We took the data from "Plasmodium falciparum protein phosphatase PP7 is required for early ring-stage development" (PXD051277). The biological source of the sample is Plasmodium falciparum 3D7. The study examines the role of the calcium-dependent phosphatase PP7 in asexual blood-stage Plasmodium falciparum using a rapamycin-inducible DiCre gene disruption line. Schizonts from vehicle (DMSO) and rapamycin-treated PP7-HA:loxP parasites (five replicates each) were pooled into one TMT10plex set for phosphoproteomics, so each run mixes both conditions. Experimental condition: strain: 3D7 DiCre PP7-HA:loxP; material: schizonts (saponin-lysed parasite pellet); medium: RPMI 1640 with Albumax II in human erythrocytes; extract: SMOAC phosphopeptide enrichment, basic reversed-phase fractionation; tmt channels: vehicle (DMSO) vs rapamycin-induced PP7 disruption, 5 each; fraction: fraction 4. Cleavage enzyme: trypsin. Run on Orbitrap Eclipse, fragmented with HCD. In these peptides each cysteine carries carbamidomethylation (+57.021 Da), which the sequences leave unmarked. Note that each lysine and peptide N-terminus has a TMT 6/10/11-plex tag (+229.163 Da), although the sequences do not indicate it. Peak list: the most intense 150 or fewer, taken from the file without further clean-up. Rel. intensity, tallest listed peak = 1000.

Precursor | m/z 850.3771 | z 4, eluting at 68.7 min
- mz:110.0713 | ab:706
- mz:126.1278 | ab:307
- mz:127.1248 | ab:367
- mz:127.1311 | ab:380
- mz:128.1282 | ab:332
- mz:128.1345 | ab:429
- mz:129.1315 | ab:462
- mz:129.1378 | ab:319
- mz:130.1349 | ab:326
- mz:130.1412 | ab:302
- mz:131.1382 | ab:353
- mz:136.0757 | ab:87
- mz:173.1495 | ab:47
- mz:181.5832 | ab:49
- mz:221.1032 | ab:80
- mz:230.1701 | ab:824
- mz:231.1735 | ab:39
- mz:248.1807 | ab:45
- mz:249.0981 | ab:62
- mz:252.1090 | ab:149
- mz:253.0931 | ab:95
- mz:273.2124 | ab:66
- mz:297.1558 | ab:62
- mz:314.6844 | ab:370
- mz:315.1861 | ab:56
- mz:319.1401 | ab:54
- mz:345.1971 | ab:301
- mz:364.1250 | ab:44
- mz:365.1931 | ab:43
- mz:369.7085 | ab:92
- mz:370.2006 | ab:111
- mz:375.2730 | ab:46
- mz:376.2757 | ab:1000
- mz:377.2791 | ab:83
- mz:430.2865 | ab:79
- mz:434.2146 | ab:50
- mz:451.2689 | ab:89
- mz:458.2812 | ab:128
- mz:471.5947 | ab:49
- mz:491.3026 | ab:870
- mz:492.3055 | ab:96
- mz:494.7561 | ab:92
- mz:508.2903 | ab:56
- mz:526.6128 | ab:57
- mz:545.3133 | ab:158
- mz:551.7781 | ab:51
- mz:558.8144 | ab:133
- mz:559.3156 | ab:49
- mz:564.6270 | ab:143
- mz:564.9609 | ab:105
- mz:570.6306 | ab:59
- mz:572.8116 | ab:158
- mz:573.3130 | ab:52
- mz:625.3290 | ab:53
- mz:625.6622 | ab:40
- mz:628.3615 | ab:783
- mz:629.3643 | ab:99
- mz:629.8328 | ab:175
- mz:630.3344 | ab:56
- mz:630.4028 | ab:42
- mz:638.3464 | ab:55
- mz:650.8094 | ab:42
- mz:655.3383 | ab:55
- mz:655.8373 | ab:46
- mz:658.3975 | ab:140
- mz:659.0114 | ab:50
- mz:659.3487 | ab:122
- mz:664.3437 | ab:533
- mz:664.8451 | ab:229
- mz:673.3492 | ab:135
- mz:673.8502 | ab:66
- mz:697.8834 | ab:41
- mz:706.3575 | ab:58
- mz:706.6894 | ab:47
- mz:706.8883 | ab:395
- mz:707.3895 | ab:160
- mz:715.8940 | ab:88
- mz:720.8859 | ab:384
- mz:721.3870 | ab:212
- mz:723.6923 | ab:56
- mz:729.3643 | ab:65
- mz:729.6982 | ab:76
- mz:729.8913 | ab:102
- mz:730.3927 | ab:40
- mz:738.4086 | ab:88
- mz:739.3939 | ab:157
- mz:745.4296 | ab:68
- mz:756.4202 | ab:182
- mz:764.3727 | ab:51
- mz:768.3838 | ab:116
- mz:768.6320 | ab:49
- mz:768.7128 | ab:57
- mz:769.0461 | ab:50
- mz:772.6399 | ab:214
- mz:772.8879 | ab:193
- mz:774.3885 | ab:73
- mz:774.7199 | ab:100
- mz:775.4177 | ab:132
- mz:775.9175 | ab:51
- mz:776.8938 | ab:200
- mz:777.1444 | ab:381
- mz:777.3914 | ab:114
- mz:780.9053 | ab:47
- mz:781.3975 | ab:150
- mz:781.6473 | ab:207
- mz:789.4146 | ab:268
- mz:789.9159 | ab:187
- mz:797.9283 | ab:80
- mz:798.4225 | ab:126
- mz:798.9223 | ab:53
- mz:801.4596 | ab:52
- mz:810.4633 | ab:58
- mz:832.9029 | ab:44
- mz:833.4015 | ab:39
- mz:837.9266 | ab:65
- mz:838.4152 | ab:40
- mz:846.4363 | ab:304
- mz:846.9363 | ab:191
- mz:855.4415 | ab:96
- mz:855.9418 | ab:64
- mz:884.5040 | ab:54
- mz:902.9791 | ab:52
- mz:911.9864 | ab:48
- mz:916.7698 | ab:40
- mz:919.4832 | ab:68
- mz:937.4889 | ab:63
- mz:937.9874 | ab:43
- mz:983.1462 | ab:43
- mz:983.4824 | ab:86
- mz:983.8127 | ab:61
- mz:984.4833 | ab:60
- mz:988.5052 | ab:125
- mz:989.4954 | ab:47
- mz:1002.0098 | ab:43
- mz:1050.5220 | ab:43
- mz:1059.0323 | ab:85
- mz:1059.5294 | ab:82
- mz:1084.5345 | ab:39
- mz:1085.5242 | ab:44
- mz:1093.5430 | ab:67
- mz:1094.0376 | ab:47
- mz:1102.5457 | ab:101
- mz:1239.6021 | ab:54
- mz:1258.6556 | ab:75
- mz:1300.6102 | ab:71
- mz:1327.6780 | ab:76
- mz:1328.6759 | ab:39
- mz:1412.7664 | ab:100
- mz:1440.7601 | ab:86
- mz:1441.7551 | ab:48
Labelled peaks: 376.2757: y1, 491.3026: y2, 628.3615: y3, 314.6844: y3++, 756.4202: y4, 919.4832: y5, 345.1971: b1, 458.2812: b2, 545.3133: b3, 658.3975: b4, 745.4296: b5, 451.2689: b6++, 508.2903: b7++, 572.8116: b8++, 1258.6556: b9, 629.8328: b9++, 738.4086: y4-H2O, 739.3939: y4-NH3, 369.7085: y4-H2O++, 370.2006: y4-NH3++, 988.5052: y6-H3PO4, 494.7561: y6-H3PO4++, 1102.5457: y7-H3PO4, 551.7781: y7-H3PO4++, 884.5040: b6-NH3, 1327.6780: b10-H3PO4, 664.3437: b10-H3PO4++, 1440.7601: b11-H3PO4, 720.8859: b11-H3PO4++, 789.4146: b12-H3PO4++, 846.4363: b13-H3PO4++, 902.9791: b14-H3PO4++, 430.2865: a2, 630.4028: a4, 252.1090: HN internal, 253.0931: HD internal, 365.1931: IHN internal, 110.0713: immonium H, 136.0757: immonium Y, 230.1701: intact tag, 126.1278: reporter ion, 127.1248: reporter ion, 127.1311: reporter ion, 128.1282: reporter ion, 128.1345: reporter ion, 129.1315: reporter ion, 129.1378: reporter ion, 130.1349: reporter ion, 130.1412: reporter ion, 131.1382: reporter ion, 231.1735: intact tag 13C, 315.1861: y3++ 13C, 377.2791: y1 13C, 492.3055: y2 13C, 573.3130: b8++ 13C, 629.3643: y3 13C, 630.3344: b9++ 13C, 664.8451: b10-H3PO4++ 13C, 721.3870: b11-H3PO4++ 13C, 789.9159: b12-H3PO4++ 13C, 846.9363: b13-H3PO4++ 13C, 1328.6759: b10-H3PO4 13C, 1441.7551: b11-H3PO4 13C
Top candidate: DISLSRNENS[Phospho]IHNIS[Phospho]ENS[Phospho]YQHDK - 0.99
Formula: C127[13C]8H217N38[15N]2O56P3; Error: +0.3 ppm; Matched intensity: 67%; Source protein: Uncharacterized protein (PF3D7_1227700, Q8I5E1); Protein positions: 104-126; Species: Plasmodium falciparum; Precursor neutral mass: 3397.479 Da